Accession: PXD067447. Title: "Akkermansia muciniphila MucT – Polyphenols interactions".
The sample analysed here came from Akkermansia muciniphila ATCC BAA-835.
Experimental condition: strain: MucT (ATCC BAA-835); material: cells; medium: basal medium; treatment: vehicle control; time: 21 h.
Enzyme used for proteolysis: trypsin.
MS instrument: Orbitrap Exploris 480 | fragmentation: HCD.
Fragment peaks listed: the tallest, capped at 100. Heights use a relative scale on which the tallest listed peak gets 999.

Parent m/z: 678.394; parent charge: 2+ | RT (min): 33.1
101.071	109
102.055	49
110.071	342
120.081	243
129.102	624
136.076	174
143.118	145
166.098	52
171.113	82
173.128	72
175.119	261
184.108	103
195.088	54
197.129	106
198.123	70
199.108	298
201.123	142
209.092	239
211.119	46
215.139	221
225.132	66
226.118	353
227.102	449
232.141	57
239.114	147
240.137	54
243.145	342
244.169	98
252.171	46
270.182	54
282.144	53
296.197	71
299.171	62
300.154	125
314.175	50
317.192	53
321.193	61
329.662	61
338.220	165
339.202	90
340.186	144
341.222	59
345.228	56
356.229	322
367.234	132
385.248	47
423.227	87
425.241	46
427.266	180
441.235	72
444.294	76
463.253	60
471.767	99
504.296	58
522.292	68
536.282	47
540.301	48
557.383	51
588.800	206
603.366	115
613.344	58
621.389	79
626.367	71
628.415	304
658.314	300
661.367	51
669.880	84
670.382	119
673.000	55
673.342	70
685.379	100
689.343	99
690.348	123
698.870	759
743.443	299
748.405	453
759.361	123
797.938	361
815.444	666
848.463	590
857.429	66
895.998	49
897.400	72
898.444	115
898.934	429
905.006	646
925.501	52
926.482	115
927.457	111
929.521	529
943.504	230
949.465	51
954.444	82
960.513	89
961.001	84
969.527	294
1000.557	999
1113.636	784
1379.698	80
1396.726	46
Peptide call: NKLAWDAIVLGR
Certainty: very high
Intensity explained: 31%
Cleavages seen: 10 of 11
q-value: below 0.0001
Source protein: 2,3-bisphosphoglycerate-independent phosphoglycerate mutase (gpmI, B2UMU5)
Protein positions: 202-213
Observed mass: 1354.773 Da
Residues whose order the peaks leave open: N1-K2
Annotated peaks: y9 = 1000.557 | y10 = 1113.636 | y8 = 929.521 | b2-NH3 = 226.118 | b2 = 243.145 | b3 = 356.229 | y6 = 628.415 | y7 = 743.443 | y1 = 175.119 | b4 = 427.266 | b3-H2O = 338.220 | internal-DAI = 300.154 | precursor-NH3²⁺+i = 670.382 | b3-NH3 = 339.202 | precursor-NH3²⁺ = 669.880 | y4 = 444.294 | b2-H2O = 225.132 | b5 = 613.344 | y2 = 232.141 | y3 = 345.228 | internal-VLG = 270.182 | y5 = 557.383